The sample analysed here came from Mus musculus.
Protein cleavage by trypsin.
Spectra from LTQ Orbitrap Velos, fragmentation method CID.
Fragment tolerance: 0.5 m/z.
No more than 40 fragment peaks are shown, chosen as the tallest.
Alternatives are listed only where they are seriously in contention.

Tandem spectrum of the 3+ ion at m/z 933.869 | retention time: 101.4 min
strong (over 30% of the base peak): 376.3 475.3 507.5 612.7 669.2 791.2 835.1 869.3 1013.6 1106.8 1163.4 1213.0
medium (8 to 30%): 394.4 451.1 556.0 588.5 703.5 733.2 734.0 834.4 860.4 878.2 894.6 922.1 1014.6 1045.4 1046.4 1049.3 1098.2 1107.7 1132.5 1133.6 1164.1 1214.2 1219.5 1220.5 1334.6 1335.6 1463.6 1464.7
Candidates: {"(+229.16)-AK(+229.16)EILPLIEDSSNC(+125.05)DIVK(+229.16)": "99%"}
Mods: a TMT 6/10/11-plex tag on the N-terminus, a TMT 6/10/11-plex tag on K2, N-ethylmaleimide on C14 and a TMT 6/10/11-plex tag on K18; Calculated mass: 2798.5708 Da; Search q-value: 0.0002; Protein: Palmitoyltransferase ZDHHC13 (Zdhhc13, Q9CWU2); Protein positions: 38-55; Protein's organism: Mus musculus; Observed mass: 2798.585 Da; Residues the ladder does not order: A1-E3, N13-C14
Assignments: y1 at 376.3; b3^2 at 394.4; b4^2 at 451.1; y2 at 475.3; b5^2 at 507.5; b6^2 at 556.0; y3 at 588.5; b7^2 at 612.7; b8^2 at 669.2; y4 at 703.5; b9^2 at 733.2; b10^2 at 791.2; b11^2 at 834.4; b12^2 at 878.2; b5 at 1013.6; b5 iso1 at 1014.6; y6 at 1045.4; y6 iso1 at 1046.4; b14^2 at 1049.3; b15^2 at 1106.8; y7 at 1132.5; y7 iso1 at 1133.6; b16^2 at 1163.4; b17^2 at 1213.0; y8 at 1219.5; y8 iso1 at 1220.5; y9 at 1334.6; y9 iso1 at 1335.6; y10 at 1463.6; y10 iso1 at 1464.7